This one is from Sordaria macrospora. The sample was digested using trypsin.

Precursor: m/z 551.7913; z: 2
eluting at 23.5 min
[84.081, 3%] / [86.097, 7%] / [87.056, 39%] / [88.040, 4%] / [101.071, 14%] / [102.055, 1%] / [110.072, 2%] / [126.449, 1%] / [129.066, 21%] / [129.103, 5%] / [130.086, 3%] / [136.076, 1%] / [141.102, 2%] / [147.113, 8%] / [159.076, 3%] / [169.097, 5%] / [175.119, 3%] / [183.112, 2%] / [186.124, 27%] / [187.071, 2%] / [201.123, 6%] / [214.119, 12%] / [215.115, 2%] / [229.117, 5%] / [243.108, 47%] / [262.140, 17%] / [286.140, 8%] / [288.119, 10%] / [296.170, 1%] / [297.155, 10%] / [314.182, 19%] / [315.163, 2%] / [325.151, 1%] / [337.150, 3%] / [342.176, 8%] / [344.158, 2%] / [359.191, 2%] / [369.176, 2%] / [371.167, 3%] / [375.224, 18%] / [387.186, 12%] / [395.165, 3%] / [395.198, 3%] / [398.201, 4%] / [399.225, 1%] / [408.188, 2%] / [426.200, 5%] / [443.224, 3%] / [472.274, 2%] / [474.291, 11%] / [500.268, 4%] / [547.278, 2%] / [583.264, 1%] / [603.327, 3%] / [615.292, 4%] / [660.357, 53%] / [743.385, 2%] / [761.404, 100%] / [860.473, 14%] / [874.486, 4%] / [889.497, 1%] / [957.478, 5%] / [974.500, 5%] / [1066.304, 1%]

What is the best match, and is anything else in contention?
GANVTGEVLDK
Est. probability: 99%

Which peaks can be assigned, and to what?
imm(K-NH3) 84.081; imm(L/I) 86.097; imm(N) 87.056; imm(D) 88.040; a(2) 101.071; imm(E) 102.055; b(2) 129.066; y(1)-H2O 129.103; y(1)-NH3 130.086; y(1) 147.113; internal-TG 159.076; internal-VT-H2O 183.112; internal-NV-CO 186.124; internal-GE 187.071; internal-VT 201.123; internal-NV 214.119; a(3) 215.115; internal-EV 229.117; b(3) 243.108; y(2) 262.140; internal-GEV 286.140; internal-TGE 288.119; internal-NVT-H2O 297.155; a(4) 314.182; internal-NVT 315.163; b(4)-NH3 325.151; b(4) 342.176; y(3) 375.224; internal-VTGE 387.186; internal-GEVL 399.225; b(5)-NH3 426.200; b(5) 443.224; y(4) 474.291; y(5) 603.327; y(6) 660.357; y(7)-H2O 743.385; y(7) 761.404; y(8) 860.473; y(9)-NH3 957.478

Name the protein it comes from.
Mitochondrial import inner membrane translocase subunit TIM44 (SMACR_02949, A0A8S9A338), residues 227 to 237.

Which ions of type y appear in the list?
y1, y2, y3, y4, y5, y6, y7 and y8.